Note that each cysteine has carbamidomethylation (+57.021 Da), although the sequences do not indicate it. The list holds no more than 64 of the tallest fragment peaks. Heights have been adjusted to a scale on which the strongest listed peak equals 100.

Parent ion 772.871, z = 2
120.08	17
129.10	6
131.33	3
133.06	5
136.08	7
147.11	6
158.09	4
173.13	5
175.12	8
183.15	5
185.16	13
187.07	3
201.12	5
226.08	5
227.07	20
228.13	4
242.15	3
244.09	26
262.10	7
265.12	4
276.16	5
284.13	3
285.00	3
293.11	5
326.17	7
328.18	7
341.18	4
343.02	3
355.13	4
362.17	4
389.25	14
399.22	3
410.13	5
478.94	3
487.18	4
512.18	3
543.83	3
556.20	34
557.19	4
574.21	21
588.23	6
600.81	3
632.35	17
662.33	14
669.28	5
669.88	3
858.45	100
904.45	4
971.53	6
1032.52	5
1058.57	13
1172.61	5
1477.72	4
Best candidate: [Acetyl]-SDQNSLPEGWITR 99%
Mods: acetylation on the N-terminus; Monoisotopic mass: 1543.7267 Da; Explained intensity: 64%; Backbone bonds with an ion: 8 of 12; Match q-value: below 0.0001; Protein: Peptidyl-prolyl cis-trans isomerase (TRIADDRAFT_21648, B3RP35); Precursor neutral mass: 1543.727 Da; Order taken from the database: S1-Q3, P7-E8, G9-W10
Annotated peaks:
120.08	17 "unassigned"
129.10	6 "unassigned"
131.33	3 "unassigned"
133.06	5 "unassigned"
136.08	7 "unassigned"
147.11	6 "unassigned"
158.09	4 "y1-NH3"
173.13	5 "internal-SL-CO"
175.12	8 "y1"
183.15	5 "unassigned"
185.16	13 "unassigned"
187.07	3 "internal-EG"
201.12	5 "internal-SL"
226.08	5 "unassigned"
227.07	20 "b2-H2O"
228.13	4 "unassigned"
242.15	3 "unassigned"
244.09	26 "internal-DQ"
262.10	7 "unassigned"
265.12	4 "unassigned"
276.16	5 "y2"
284.13	3 "internal-PEG"
285.00	3 "unassigned"
293.11	5 "unassigned"
326.17	7 "unassigned"
328.18	7 "unassigned"
341.18	4 "unassigned"
343.02	3 "unassigned"
355.13	4 "b3-H2O"
362.17	4 "unassigned"
389.25	14 "y3"
399.22	3 "unassigned"
410.13	5 "unassigned"
478.94	3 "unassigned"
487.18	4 "b4"
512.18	3 "unassigned"
543.83	3 "unassigned"
556.20	34 "b5-H2O"
557.19	4 "b5-NH3"
574.21	21 "b5"
588.23	6 "unassigned"
600.81	3 "unassigned"
632.35	17 "y5"
662.33	14 "unassigned"
669.28	5 "b6-H2O"
669.88	3 "unassigned"
858.45	100 "y7"
904.45	4 "unassigned"
971.53	6 "y8"
1032.52	5 "unassigned"
1058.57	13 "y9"
1172.61	5 "y10"
1477.72	4 "unassigned"

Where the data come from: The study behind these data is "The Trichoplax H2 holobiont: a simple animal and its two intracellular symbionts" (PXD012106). Species: Trichoplax sp. H2. Sample details: material: whole animals. Protein digestion was performed with trypsin. Run on Q Exactive, fragmented with HCD.